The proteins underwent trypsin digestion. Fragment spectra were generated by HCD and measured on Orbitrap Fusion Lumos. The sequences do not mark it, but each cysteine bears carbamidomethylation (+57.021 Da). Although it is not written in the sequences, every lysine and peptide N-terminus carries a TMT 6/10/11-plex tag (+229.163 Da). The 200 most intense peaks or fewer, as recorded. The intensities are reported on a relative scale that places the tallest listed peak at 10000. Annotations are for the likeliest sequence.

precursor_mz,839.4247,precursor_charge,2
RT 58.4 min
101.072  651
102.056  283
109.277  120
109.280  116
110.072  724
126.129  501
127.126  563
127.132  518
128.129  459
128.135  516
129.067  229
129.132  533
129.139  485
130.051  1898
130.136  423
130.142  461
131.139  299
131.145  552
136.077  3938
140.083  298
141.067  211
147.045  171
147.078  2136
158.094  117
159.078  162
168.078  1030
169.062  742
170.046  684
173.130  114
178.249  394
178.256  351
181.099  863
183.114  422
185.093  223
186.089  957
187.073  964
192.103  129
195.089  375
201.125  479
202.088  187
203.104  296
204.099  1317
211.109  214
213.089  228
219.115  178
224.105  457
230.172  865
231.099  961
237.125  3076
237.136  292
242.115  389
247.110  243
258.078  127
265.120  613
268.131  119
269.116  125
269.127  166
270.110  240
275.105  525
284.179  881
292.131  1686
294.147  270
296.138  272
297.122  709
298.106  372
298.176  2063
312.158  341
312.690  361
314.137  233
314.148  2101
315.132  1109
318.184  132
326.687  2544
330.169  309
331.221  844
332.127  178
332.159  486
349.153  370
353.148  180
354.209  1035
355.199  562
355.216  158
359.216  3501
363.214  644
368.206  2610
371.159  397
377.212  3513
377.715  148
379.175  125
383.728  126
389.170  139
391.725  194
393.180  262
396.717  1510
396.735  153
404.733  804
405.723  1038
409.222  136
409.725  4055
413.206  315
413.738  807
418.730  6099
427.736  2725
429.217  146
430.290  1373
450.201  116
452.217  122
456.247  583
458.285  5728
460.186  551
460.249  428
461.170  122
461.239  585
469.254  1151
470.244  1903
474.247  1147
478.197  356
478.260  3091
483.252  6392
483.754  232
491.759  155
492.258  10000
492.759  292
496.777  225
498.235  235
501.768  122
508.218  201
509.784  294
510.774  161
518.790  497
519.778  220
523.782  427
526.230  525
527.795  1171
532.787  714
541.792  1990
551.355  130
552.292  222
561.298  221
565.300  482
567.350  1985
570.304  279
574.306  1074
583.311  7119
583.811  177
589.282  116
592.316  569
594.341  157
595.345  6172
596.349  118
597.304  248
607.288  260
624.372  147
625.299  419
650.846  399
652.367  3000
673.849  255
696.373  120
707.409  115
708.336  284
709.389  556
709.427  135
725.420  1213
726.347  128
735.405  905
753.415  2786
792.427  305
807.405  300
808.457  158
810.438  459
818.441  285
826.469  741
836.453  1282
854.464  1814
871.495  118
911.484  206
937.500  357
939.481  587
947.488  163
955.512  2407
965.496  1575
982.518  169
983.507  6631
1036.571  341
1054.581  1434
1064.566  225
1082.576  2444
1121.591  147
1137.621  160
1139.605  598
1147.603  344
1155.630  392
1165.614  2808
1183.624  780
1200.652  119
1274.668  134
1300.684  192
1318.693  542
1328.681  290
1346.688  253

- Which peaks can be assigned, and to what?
  147.078 y1
204.099 y2
332.159 y3
359.216 b1
458.285 b2
595.345 b3
652.367 b4
753.415 b5
854.464 b6
427.736 b6^2
983.507 b7
492.258 b7^2
1082.576 b8
541.792 b8^2
1183.624 b9
592.316 b9^2
1346.688 b10
673.849 b10^2
129.067 y1-18
186.089 y2-18
187.073 y2-17
314.148 y3-18
315.132 y3-17
478.197 y4-17
735.405 b5-18
836.453 b6-18
418.730 b6-18^2
965.496 b7-18
483.252 b7-18^2
1064.566 b8-18
532.787 b8-18^2
1165.614 b9-18
583.311 b9-18^2
1328.681 b10-18
331.221 a1
430.290 a2
567.350 a3
624.372 a4
725.420 a5
826.469 a6
955.512 a7
1054.581 a8
1155.630 a9
1318.693 a10
141.067 int. GT-18
159.078 int. GT
173.130 int. VT-28
183.114 int. VT-18
185.093 int. TT-18
195.089 int. HG
201.125 int. VT
203.104 int. TT
213.089 int. TE-18
231.099 int. TE
237.125 int. TY-28
237.136 int. VH
247.110 int. TY-18
265.120 int. TY
292.131 int. YQ
296.138 int. HGT
312.158 int. TEV-18
330.169 int. TEV
349.153 int. YQG
389.170 int. GTTE
393.180 int. TYQ
450.201 int. TYQG
101.072 Q immonium
102.056 E immonium
110.072 H immonium
136.077 Y immonium
230.172 intact tag
126.129 reporter
127.126 reporter
127.132 reporter
128.129 reporter
128.135 reporter
129.132 reporter
129.139 reporter
130.136 reporter
130.142 reporter
131.139 reporter
131.145 reporter
483.754 b7-18^2 M+1
492.759 b7^2 M+1
583.811 b9-18^2 M+1
596.349 b3 M+1

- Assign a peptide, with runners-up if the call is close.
  EVHGTTEVTYQGQ [firm, 99%]

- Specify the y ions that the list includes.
  y1, y2 and y3.